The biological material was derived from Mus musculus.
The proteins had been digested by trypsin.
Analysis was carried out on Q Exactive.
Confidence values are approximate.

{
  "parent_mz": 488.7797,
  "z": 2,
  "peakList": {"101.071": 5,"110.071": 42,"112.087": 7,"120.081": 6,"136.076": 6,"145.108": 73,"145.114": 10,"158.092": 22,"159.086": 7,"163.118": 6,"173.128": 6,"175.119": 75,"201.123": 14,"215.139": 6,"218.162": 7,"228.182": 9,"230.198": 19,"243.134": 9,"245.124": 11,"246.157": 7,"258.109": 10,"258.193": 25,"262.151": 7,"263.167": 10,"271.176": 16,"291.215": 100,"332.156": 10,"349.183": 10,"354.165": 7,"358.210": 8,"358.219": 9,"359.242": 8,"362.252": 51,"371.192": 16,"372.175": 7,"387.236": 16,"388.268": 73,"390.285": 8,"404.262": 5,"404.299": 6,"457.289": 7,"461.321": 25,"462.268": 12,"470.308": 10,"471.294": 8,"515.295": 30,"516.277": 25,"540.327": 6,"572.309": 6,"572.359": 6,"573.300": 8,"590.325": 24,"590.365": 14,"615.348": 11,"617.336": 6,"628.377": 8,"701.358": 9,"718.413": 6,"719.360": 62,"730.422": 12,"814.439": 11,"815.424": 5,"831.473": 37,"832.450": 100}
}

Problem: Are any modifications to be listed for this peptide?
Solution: Affirmative: an iTRAQ 4-plex tag on the N-terminus.

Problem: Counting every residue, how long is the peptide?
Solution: Peptide length = 7 residues.

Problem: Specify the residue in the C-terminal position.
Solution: Arginine (R)

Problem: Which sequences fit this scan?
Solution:
1. [iTRAQ4plex]-IEQLSSR (secure)

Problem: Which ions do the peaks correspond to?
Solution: 101.07 = imm(Q), 112.09 = imm(R-17), 145.11 = tag ion, 158.09 = y1-17, 175.12 = y1, 230.20 = a1, 245.12 = y2-17, 258.19 = b1, 262.15 = y2, 332.16 = y3-17, 349.18 = y3, 359.24 = a2, 371.19 = internal EQL, 387.24 = b2, 462.27 = y4, 515.30 = b3, 572.31 = y5-18, 573.30 = y5-17, 590.33 = y5, 628.38 = b4, 701.36 = y6-18

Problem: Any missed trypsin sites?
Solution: None were missed.

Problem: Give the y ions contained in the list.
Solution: y1, y2, y3, y4 and y5.

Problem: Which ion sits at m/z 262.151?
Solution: The ion y2 accounts for m/z 262.151: the last 2 residues (SR), charge 1+.

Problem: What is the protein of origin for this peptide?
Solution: Endoribonuclease LACTB2 (Lactb2, Q99KR3), residues 8 to 14.